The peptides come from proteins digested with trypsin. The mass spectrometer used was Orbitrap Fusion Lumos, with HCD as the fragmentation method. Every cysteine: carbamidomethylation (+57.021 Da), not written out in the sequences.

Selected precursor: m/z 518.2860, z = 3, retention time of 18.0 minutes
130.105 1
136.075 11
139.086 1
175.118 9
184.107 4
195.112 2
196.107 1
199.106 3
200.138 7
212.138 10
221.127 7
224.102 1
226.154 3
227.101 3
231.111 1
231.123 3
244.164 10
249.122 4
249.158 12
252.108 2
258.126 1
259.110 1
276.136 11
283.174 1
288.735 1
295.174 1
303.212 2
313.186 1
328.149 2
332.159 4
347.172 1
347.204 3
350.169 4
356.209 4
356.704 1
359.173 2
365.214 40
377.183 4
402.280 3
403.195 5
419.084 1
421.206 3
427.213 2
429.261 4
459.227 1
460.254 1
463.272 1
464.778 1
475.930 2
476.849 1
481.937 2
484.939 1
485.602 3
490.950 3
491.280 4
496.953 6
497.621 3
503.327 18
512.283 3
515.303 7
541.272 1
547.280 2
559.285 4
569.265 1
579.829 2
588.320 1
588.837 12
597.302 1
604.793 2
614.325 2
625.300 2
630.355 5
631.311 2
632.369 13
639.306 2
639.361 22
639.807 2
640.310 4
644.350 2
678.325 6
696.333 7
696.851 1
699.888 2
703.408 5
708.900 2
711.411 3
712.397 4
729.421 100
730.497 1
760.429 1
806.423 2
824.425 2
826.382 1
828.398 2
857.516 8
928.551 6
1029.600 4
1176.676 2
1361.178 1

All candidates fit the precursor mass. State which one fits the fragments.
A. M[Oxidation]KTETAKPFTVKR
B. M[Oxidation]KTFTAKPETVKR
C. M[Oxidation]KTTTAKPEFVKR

Answer: B (M[Oxidation]KTFTAKPETVKR).

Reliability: confident, 99%
What each peak is: {"175.118": "y1", "199.106": "internal PE-CO", "200.138": "internal AK", "212.138": "b2-CH4SO", "221.127": "internal TF-CO", "226.154": "internal KP", "227.101": "internal PE", "231.111": "internal TF-H2O", "249.122": "internal TF", "258.126": "b2-H2O", "259.110": "b2-NH3", "276.136": "b2", "303.212": "y2", "313.186": "b3-CH4SO", "328.149": "internal PET", "332.159": "internal TFT-H2O", "350.169": "internal TFT", "356.209": "y6-H2O^2", "356.704": "y6-NH3^2", "359.173": "b3-H2O", "365.214": "y6^2", "377.183": "b3", "402.280": "y3", "421.206": "internal TFTA", "427.213": "internal PETV", "429.261": "y7^2", "460.254": "b4-CH4SO", "464.778": "y8^2", "496.953": "p-CH4SO^3", "503.327": "y4", "512.283": "p-H2O^3", "515.303": "y9^2", "579.829": "y10-H2O^2", "588.837": "y10^2", "597.302": "a5", "625.300": "b5", "630.355": "y11-H2O^2", "632.369": "y5", "639.361": "y11^2", "678.325": "b6-H2O", "696.333": "b6", "703.408": "y12^2", "711.411": "y6-H2O", "712.397": "y6-NH3", "729.421": "y6", "760.429": "b7-CH4SO", "806.423": "b7-H2O", "824.425": "b7", "857.516": "y7", "928.551": "y8", "1029.600": "y9", "1176.676": "y10"}